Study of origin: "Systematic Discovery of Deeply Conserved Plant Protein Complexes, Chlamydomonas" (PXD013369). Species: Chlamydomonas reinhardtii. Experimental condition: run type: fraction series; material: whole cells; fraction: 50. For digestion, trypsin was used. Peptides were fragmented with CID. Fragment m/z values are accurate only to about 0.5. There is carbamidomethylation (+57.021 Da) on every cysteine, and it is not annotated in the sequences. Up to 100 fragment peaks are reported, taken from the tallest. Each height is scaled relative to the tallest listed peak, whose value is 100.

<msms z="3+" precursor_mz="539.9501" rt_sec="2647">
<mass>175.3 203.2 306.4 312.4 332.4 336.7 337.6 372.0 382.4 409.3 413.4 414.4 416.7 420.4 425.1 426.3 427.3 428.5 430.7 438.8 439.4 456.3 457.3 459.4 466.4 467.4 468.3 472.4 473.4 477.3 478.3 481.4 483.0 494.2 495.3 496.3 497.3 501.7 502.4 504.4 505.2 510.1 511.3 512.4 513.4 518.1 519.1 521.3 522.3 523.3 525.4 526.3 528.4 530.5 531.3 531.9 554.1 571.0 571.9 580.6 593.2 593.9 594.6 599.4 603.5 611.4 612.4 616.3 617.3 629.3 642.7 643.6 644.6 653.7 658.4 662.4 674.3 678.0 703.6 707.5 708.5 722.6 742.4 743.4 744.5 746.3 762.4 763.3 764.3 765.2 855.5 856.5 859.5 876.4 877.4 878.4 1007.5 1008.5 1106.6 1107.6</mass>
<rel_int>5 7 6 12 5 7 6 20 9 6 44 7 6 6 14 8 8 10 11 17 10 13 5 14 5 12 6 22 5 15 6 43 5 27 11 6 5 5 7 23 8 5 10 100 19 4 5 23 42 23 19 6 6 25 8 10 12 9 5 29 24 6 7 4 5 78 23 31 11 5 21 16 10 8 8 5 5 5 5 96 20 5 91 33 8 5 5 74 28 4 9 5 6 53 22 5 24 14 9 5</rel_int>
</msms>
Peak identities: 175.3: y1 +R, 413.4: y3 +TH, 512.4: y4 +V, 611.4: y5 +V, 742.4: y6 +M, 372.0: y6^2, 855.5: y7 +I, 428.5: y7^2, 456.3: b4, 616.3: b5 +C, 763.3: b6 +F, 382.4: b6^2, 876.4: b7 +I, 438.8: b7^2, 1007.5: b8 +M, 504.4: b8^2, 1106.6: b9 +V, 554.1: b9^2, 603.5: b10^2 +V, 746.3: b6-NH3, 859.5: b7-NH3, 414.4: y3 isotope, 457.3: b4 isotope, 513.4: y4 isotope, 612.4: y5 isotope, 617.3: b5 isotope, 743.4: y6 isotope, 764.3: b6 isotope, 856.5: y7 isotope, 877.4: b7 isotope, 1008.5: b8 isotope, 1107.6: b9 isotope
Top candidate: RGELCFIMVVTHR, near certain
Calculated mass: 1616.8279 Da; Mass error: +0.3 ppm; Intensity explained: 50%; Cleavages seen: 8 of 12; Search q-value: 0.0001; Taxon: Chlamydomonas reinhardtii; Measured neutral mass: 1616.828 Da